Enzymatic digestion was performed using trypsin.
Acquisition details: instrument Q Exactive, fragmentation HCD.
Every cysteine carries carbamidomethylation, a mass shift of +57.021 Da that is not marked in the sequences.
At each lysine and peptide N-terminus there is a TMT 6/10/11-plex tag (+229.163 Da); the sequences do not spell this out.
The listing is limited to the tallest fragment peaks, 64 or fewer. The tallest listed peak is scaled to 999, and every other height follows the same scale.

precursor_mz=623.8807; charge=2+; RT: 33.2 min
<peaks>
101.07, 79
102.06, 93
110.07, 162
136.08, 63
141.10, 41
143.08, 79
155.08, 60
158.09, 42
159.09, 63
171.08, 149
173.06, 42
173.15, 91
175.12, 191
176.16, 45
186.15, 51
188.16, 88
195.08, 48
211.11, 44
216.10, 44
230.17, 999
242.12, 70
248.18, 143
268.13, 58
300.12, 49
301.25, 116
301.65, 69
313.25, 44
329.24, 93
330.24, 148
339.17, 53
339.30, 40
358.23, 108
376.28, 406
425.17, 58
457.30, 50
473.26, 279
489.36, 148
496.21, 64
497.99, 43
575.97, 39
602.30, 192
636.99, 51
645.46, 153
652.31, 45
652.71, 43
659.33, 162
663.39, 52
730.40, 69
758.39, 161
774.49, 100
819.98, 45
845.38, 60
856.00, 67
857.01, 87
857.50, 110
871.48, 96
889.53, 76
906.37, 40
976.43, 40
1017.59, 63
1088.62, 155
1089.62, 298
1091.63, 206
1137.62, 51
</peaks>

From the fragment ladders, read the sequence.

For the precursor at m/z 623.8807 in charge state 2+, the neutral mass is 1245.747 Da.

y ladder, starting at 19.018 for water plus a proton, read from the C-terminus:
y1 376.28: +357.26 = K(+229.16)
y2 489.36: +113.08 = L/I
y 645.46: +156.10 = a gap that fits R, or G + V (order open)
y 774.49: +129.03 = E
y 889.53: +115.04 = D
Final y -> MH+: 357.22 = Q with the terminal +229.16

b series, read from the N-terminus, starting from a proton (1.007):
b1 358.23: +357.22 = Q with the terminal +229.16
b2 473.26: +115.03 = D
b3 602.30: +129.04 = E
b4 659.33: +57.03 = G
b5 758.39: +99.06 = V
b6 871.48: +113.09 = L/I
End of the b ladder to MH+ - H2O: 357.26 = K(+229.16)

For the matched peptide, QDEGVLK, the calculated mass is 1245.733 Da. The mass differences alone cannot distinguish L from I.

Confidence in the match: 99%
Assigned peaks: {"intact tag": 230.17, "y1": 376.28, "b2": 473.26, "b3": 602.30, "b4": 659.33, "b5": 758.39, "y4": 645.46, "a1": 330.24, "y2": 489.36, "b1": 358.23, "y5": 774.49, "b6": 871.48, "imm(E)": 102.06, "imm(Q)": 101.07, "y6": 889.53, "a5": 730.40}